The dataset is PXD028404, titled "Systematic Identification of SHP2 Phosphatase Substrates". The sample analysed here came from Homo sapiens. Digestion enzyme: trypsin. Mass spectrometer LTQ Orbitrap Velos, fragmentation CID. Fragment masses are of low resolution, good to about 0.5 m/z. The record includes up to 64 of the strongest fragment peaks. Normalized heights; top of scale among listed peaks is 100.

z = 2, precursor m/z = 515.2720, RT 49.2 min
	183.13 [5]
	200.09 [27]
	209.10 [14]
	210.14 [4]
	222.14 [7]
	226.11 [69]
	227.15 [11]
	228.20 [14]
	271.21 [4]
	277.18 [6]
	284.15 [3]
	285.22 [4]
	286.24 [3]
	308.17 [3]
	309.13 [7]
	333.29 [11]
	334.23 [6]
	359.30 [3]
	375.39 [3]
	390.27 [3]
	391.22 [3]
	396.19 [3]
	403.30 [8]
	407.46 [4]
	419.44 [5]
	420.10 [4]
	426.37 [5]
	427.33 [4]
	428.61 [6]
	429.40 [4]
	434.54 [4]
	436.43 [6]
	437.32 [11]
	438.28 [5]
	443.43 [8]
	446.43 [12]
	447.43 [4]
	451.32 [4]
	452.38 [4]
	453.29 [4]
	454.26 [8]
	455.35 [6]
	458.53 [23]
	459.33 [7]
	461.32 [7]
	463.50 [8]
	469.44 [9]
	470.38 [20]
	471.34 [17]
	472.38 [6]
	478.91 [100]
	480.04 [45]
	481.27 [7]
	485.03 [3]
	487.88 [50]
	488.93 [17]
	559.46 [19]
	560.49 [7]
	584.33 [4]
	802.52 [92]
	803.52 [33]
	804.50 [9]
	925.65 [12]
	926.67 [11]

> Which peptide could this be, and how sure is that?
NLY(ph)IISVK (firm)

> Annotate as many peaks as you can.
y3 = 333.29, y4 = 446.43, y5 = 559.46, y6 = 802.52, y7²⁺ = 458.53, b2 = 228.20, b4 = 584.33, b3-NH3 = 454.26, a2 = 200.09, y4 iso1 = 447.43, y5 iso1 = 560.49, y6 iso1 = 803.52

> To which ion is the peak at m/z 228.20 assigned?
m/z 228.20 = b2; the first 2 residues (NL), charge 1+.

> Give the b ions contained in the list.
b2 and b4.

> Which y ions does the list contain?
y3, y4, y5, y6 and y7.

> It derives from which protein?
Large ribosomal subunit protein uL14 (RPL23, P62829), residues 36 to 43.